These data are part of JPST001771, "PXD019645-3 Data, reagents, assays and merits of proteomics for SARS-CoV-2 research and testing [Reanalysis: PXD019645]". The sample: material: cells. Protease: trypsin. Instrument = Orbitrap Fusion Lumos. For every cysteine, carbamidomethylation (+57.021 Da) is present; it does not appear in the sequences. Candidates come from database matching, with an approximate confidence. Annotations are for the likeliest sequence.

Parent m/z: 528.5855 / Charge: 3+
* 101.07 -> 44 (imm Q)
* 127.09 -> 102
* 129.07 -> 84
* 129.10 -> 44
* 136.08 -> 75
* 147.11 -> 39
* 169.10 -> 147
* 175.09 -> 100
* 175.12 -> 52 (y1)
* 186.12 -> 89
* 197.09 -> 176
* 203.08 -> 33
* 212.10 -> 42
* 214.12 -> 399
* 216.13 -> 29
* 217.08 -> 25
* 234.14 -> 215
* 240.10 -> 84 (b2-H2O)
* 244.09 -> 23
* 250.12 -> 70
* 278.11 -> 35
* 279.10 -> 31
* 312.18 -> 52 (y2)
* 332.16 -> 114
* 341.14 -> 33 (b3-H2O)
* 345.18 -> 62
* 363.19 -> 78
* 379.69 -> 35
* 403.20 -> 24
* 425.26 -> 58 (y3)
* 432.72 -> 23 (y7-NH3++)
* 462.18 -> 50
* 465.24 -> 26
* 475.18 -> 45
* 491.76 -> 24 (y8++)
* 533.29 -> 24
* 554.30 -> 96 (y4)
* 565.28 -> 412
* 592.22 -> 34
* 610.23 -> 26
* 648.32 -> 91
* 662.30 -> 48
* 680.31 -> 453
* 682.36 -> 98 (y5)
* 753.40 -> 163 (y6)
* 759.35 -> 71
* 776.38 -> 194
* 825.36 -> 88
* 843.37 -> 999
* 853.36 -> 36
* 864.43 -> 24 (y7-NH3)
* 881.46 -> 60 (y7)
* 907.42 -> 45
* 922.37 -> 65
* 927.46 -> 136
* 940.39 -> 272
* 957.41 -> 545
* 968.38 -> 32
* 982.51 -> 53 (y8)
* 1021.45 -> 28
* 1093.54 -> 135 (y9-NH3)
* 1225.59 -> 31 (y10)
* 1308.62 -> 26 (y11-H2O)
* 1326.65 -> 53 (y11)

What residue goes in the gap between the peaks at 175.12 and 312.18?
The separation is 137.06, consistent with histidine (H) at residue mass 137.06.

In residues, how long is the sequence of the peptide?
Number of residues: 13.

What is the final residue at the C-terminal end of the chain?
Arginine [R].

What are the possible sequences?
1. EQTDQTQAQELHR (firm)

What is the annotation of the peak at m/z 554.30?
m/z 554.30 is y4: the last 4 residues (ELHR), charge 1+.

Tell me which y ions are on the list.
y1, y2, y3, y4, y5, y6, y7, y8, y10 and y11.

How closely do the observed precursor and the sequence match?
The deviation from the calculated m/z of 528.5851 is +0.7 ppm.

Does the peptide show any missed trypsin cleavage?
Missed sites: 0.